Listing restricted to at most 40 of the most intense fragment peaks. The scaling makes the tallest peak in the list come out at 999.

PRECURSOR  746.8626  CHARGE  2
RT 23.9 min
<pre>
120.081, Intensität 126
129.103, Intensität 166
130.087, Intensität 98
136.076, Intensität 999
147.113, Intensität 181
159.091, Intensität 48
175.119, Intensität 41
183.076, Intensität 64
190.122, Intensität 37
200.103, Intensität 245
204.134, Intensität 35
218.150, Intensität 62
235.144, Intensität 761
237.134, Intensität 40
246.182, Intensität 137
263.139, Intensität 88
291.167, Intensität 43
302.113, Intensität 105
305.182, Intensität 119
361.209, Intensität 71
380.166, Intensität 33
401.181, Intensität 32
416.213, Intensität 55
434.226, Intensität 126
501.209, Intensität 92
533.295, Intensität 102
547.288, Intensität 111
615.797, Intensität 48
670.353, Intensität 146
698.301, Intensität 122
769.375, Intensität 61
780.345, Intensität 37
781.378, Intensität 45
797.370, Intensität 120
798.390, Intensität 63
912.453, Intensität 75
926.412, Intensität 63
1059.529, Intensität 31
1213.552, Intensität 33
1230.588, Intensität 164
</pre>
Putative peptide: YVGGGFNQHVESAK
ID confidence: 0.99
Alternatives: none found
Modifications: none
Molecular formula: C66H97N19O21
Bonds covered: 9 of 13
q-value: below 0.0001
Source protein: tRNA sulfurtransferase (thiI, B4EU34)
Protein's organism: Proteus mirabilis
Observed mass: 1491.711 Da
Peaks accounted for:
120.081 immonium F
129.103 y1-H2O
130.087 y1-NH3
136.076 immonium Y
147.113 y1
218.150 y2
235.144 a2
237.134 int HV
263.139 b2
305.182 y3
380.166 int NQH
416.213 y4-H2O
434.226 y4
533.295 y5
615.797 y12²⁺
670.353 y6
781.378 y7-NH3
912.453 y8
1059.529 y9
1213.552 y12-NH3
1230.588 y12

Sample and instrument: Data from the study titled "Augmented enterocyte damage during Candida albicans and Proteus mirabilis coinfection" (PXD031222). Species in the dataset: Candida albicans and Proteus mirabilis HI4320. The sample: strain: HI4320; medium: KBM cell culture medium; treatment: none (unconditioned medium); time: 5 h. The digestion used trypsin. Spectra from Q Exactive HF.